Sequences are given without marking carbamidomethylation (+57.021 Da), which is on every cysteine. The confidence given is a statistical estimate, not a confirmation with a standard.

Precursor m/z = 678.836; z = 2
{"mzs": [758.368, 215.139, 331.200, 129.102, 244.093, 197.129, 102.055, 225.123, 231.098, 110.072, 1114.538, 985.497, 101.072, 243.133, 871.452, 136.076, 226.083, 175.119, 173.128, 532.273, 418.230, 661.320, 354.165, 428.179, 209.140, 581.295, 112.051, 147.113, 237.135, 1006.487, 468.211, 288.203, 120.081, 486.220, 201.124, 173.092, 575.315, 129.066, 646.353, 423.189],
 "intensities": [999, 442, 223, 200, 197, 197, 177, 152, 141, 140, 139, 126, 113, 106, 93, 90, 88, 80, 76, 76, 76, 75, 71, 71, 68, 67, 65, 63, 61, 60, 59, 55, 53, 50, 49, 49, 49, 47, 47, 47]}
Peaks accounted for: 102.055 a1, 129.102 y1-H2O, 147.113 y1, 215.139 a2, 225.123 b2-H2O, 243.133 b2, 244.093 internal-Q(deam)N, 331.200 y3, 354.165 b3-H2O, 418.230 y4, 428.179 internal-PENS, 468.211 b4-H2O, 486.220 b4, 532.273 y5, 581.295 b5-H2O, 661.320 y6, 758.368 y7, 871.452 y8, 985.497 y9, 1114.538 y10
Suggested sequence: EIQ(deam)NLPENSPSK 0.99
Modifications: deamidation on Q3
Formula: C57H93N15O23
Matched intensity: 69%
Backbone bonds with an ion: 9 of 11
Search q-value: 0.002
From protein: ERO1-like protein beta (Ero1b, Q8R2E9)
Location: 419-430
Residues the ladder does not order: E1-I2, P10-S11

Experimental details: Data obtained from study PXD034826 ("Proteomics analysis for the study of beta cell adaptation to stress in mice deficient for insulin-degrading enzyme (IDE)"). The sample originates from Mus musculus. Protein digestion was performed with trypsin. Recorded on timsTOF. Peaks come from MaxQuant's processed lists, in which most multiply charged fragments are given as 1+.